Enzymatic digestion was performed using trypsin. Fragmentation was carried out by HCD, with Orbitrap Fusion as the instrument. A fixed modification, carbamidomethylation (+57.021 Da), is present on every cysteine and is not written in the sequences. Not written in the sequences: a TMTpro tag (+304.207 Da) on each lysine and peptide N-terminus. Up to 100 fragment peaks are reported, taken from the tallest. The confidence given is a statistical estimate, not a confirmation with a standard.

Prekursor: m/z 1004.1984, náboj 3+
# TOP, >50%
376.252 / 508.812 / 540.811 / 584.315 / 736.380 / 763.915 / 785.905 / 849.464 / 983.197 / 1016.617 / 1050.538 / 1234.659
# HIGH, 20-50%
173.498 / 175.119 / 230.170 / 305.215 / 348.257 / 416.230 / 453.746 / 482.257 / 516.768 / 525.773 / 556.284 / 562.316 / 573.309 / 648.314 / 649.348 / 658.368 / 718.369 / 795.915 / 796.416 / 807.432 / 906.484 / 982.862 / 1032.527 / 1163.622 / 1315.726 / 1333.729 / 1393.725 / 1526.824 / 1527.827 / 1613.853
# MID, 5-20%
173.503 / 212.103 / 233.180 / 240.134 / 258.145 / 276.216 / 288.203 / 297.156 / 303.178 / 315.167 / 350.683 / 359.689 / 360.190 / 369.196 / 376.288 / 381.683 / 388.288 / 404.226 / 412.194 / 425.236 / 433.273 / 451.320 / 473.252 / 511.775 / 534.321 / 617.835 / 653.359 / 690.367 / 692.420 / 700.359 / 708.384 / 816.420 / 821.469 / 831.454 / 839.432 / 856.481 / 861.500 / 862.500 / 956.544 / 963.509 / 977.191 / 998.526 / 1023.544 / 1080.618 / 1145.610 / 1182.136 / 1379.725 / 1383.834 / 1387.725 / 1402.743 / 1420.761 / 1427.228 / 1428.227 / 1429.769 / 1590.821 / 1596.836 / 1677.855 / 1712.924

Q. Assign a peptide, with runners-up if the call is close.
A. AGESSLGGSLAVSPNPSDKPM[Oxidation]TQR (99%)

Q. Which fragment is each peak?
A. 175.12 y_1 | 303.18 y_2 | 404.23 y_3 | 648.31 y_5 | 1080.62 y_6 | 540.81 y_6++ | 1379.73 y_9 | 690.37 y_9++ | 1590.82 y_11 | 795.92 y_11++ | 1677.86 y_12 | 839.43 y_12++ | 376.25 b_1 | 433.27 b_2 | 562.32 b_3 | 649.35 b_4 | 736.38 b_5 | 849.46 b_6 | 906.48 b_7 | 963.51 b_8 | 1050.54 b_9 | 1163.62 b_10 | 1234.66 b_11 | 1333.73 b_12 | 1420.76 b_13 | 1182.14 b_19++ | 584.32 y_5-CH4SO | 1016.62 y_6-CH4SO | 508.81 y_6-CH4SO++ | 658.37 y_9-CH4SO++ | 1429.77 y_10-CH4SO | 1526.82 y_11-CH4SO | 763.92 y_11-CH4SO++ | 807.43 y_12-CH4SO++ | 1712.92 y_13-CH4SO | 718.37 b_5-H2O | 831.45 b_6-H2O | 1032.53 b_9-H2O | 1145.61 b_10-H2O | 1315.73 b_12-H2O | 1402.74 b_13-H2O | 1613.85 b_15-H2O | 348.26 a_1 | 534.32 a_3 | 708.38 a_5 | 821.47 a_6 | 982.86 precursor-CH4SO+++ | 998.53 precursor-NH3+++ | 212.10 internal PN | 240.13 internal SLG-H2O | 258.15 internal SLG | 315.17 internal SLGG | 305.22 cleaved tag | 796.42 y_11++ iso1 | 1527.83 y_11-CH4SO iso1

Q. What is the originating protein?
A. Membrane protein FAM174A (Fam174a, Q5FVQ7), residues 100 to 123.

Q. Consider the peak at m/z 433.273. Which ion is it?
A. For m/z 433.273, the assignment is b_2: the first 2 residues (AG), charge 1+.